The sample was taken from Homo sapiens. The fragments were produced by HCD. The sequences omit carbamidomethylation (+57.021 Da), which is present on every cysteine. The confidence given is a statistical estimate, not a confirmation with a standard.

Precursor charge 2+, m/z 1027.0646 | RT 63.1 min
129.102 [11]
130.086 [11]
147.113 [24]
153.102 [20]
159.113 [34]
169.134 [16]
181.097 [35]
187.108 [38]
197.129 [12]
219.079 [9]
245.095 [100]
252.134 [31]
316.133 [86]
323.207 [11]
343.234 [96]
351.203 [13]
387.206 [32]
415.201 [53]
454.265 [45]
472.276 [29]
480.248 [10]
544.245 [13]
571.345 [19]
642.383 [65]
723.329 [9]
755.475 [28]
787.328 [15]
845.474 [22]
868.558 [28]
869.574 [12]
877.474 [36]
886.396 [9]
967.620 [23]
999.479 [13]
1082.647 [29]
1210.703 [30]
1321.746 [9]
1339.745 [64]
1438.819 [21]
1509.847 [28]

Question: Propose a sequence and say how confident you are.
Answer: SVLPM[Oxidation]AVEQDVLIAVEPVK 99%

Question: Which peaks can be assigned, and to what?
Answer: 129.102 -> y1-H2O; 130.086 -> y1-NH3; 147.113 -> y1; 159.113 -> a2; 169.134 -> internal PV-CO; 187.108 -> b2; 197.129 -> internal PV; 219.079 -> internal M[Oxidation]A; 245.095 -> internal PM[Oxidation]; 316.133 -> internal PM[Oxidation]A; 343.234 -> y3; 415.201 -> internal PM[Oxidation]AV; 454.265 -> y4-H2O; 472.276 -> y4; 544.245 -> internal PM[Oxidation]AVE; 571.345 -> y5; 642.383 -> y6; 845.474 -> y16-CH4SO^2; 868.558 -> y8; 877.474 -> y16^2; 967.620 -> y9; 1082.647 -> y10; 1210.703 -> y11; 1321.746 -> y12-H2O; 1339.745 -> y12; 1438.819 -> y13; 1509.847 -> y14

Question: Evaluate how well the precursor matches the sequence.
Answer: Calculation gives m/z 1027.0661, hence an error of -1.5 ppm.

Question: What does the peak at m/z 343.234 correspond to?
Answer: m/z 343.234, ion y3, the last 3 residues (PVK), charge 1+.

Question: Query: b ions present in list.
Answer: b2.